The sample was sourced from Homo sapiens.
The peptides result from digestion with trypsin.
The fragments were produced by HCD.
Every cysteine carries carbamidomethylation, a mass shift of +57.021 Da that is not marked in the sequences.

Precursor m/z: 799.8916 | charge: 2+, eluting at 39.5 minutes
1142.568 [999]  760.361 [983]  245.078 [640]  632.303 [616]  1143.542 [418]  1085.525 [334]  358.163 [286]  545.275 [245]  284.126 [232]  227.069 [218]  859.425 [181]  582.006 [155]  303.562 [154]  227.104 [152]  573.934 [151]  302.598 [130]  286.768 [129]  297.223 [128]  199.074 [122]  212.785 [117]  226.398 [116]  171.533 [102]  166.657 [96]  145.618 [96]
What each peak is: y8 760.361, b2 245.078, y6 632.303, y11 1085.525, b3 358.163, y5 545.275, int. GPE 284.126, b2-H2O 227.069, y9 859.425, int. PE 227.104
Suggested sequence: EDLVGPEVGASPQ[+0.9840]SGR
ID confidence: 0.90
Modified residues: deamidation on Q13
Formula: C66H107N19O27
Share of listed intensity explained: 57%
Cleavages seen: 7 of 15
Source protein: Ras-specific guanine nucleotide-releasing factor RalGPS2 (RALGPS2, Q86X27)
Position in protein: 298-313
Organism: Homo sapiens
Residues the ladder does not order: E1-D2, V4-G5, P6-E7, G9-A10, P12-R16